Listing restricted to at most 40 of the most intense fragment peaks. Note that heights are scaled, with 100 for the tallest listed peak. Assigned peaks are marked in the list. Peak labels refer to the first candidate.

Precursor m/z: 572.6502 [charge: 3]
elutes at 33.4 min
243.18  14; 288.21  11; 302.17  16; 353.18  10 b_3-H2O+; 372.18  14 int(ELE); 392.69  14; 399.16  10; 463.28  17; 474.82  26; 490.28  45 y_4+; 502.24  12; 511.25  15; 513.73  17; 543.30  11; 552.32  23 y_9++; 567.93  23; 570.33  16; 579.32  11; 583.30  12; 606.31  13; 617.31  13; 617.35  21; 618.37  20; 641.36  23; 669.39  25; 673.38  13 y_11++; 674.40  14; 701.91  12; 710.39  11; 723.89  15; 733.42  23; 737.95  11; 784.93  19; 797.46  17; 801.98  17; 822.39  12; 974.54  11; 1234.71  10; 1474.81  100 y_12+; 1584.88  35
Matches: {"LQELELEKDKPFAR": "90%"}
Formula: C77H126N20O24
Error: +2.0 ppm
Cleavages seen: 4 of 13
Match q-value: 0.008
Neutral mass: 1714.929 Da

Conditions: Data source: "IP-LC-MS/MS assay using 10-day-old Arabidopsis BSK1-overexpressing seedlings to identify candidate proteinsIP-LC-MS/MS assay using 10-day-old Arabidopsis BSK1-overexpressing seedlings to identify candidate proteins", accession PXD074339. Taxon: Arabidopsis thaliana. The sample: material: seedlings; time: 10 days; extract: anti-GFP immunoprecipitation. Enzymatic digestion was performed using trypsin. The peptide ions were fragmented by CID; the mass spectrometer was timsTOF Pro.